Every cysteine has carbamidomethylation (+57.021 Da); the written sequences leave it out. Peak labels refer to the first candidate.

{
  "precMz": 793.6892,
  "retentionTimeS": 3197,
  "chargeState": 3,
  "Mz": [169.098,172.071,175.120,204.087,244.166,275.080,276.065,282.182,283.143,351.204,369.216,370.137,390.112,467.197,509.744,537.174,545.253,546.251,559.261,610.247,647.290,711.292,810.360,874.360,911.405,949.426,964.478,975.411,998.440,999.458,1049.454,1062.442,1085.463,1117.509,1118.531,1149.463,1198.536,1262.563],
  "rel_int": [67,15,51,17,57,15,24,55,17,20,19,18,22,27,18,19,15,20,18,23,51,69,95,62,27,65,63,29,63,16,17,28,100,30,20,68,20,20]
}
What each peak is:
m/z 175.12: y1
m/z 610.25: y4
m/z 711.29: y5
m/z 874.36: y6
m/z 975.41: y7
m/z 1062.44: y8
m/z 1149.46: y9
m/z 1262.56: y10
m/z 276.07: b2
m/z 390.11: b3
m/z 537.17: b4
m/z 949.43: b8
m/z 1117.51: b10
m/z 559.26: b10^2
m/z 546.25: y4-CH4SO
m/z 810.36: y6-CH4SO
m/z 911.41: y7-CH4SO
m/z 998.44: y8-CH4SO
m/z 282.18: int LPA
m/z 369.22: int PALS
Match: CDNFKGNLPALSSTYTQM(ox)CR
Reliability: 0.99
Modifications: oxidation on M18 | Chemical formula: C98H155N29O34S3 | Monoisotopic mass: 2378.0453 Da | Intensity explained: 58% | Bonds covered: 12 of 19 | Protein's organism: Dreissena polymorpha | Precursor neutral mass: 2378.046 Da

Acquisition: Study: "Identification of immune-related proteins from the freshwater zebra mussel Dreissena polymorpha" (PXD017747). In terms of species, the sample is from Dreissena polymorpha. Proteins were cut into peptides with trypsin. Spectra from Q Exactive HF.